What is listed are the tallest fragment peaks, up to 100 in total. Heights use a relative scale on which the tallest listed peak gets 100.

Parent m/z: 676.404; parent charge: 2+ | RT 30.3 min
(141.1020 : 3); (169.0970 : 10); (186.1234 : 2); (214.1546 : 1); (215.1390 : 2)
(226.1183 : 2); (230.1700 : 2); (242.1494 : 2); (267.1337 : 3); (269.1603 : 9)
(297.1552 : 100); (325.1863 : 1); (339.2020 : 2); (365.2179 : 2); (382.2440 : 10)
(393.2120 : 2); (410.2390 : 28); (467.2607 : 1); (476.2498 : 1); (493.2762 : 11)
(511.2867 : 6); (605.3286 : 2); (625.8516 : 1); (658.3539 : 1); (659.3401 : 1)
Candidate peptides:
* (+229.16)-TTC(+57.02)LALSK(+229.16): 0.60
* something else: 0.40
Assignments: 230.1700 is intact tag

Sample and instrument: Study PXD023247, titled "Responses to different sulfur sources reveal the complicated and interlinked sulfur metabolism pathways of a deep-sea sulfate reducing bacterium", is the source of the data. The sample material stems from Oceanidesulfovibrio marinus. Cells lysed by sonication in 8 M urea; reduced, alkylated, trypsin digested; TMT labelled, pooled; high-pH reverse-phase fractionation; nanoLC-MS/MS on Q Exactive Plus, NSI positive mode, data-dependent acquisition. Sample details: run type: fraction series; strain: CS1; material: cells. Cleavage enzyme: trypsin. Instrument and fragmentation method: Q Exactive Plus, HCD.